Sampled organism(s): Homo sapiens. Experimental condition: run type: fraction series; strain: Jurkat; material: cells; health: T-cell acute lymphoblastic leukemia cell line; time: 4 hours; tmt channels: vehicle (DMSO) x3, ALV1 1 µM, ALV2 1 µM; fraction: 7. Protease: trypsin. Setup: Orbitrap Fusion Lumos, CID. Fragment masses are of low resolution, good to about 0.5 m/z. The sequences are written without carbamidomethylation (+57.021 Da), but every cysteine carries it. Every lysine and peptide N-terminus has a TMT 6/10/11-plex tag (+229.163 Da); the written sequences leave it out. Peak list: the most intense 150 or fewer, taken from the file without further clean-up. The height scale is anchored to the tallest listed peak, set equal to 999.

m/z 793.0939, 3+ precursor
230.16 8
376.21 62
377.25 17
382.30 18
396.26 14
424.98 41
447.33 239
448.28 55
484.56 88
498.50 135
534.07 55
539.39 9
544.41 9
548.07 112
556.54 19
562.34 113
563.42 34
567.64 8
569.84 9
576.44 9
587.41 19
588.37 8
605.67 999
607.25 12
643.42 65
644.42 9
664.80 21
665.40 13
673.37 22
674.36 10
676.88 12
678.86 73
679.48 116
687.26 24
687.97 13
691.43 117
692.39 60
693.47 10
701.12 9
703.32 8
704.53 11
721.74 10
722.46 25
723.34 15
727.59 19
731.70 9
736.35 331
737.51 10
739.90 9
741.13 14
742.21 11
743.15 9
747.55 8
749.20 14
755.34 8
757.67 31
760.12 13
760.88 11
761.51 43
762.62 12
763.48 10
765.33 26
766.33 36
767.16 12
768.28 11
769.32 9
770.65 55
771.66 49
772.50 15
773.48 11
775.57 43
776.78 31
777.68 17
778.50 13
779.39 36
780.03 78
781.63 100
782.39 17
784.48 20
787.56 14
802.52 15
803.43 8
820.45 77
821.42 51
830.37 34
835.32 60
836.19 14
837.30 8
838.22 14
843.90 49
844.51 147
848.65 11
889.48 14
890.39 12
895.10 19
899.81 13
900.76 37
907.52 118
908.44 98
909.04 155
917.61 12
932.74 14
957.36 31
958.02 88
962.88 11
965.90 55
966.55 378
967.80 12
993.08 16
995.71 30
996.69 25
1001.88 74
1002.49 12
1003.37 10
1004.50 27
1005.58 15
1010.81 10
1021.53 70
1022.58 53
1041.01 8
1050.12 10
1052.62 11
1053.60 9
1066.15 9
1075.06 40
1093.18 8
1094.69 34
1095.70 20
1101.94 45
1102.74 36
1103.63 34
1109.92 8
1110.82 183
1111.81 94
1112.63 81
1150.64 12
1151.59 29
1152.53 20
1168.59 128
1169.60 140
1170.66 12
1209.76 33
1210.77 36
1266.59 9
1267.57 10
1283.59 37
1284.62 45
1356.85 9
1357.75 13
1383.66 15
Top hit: KGFGFVDFNSEEDAK
Match probability: 99%
Elemental formula: C100[13C]12H168N21[15N]3O32
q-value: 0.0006
From protein: Nucleolin (NCL, P19338)
Specificity: one end was not made by the enzyme
Peak assignments:
ion	m/z
y1	376.21
y2	447.33
y3	562.34
y4	691.43
y5	820.45
y6	907.52
y7	1021.53
y8	1168.59
y9	1283.59
y11^2	765.33
b4^2	424.98
b5	995.71
b5^2	498.50
b6	1094.69
b6^2	548.07
b7	1209.76
b7^2	605.67
b8^2	678.86
b9^2	736.35
b10^2	779.39
b11^2	843.90
y4-18	673.37
y7-17	1004.50
y8-17	1151.59
y1 13C	377.25
y2 13C	448.28
y3 13C	563.42
y4-18 13C	674.36
y4 13C	692.39
y5 13C	821.42
y7-17 13C	1005.58
y7 13C	1022.58
b6 13C	1095.70
y8-17 13C	1152.53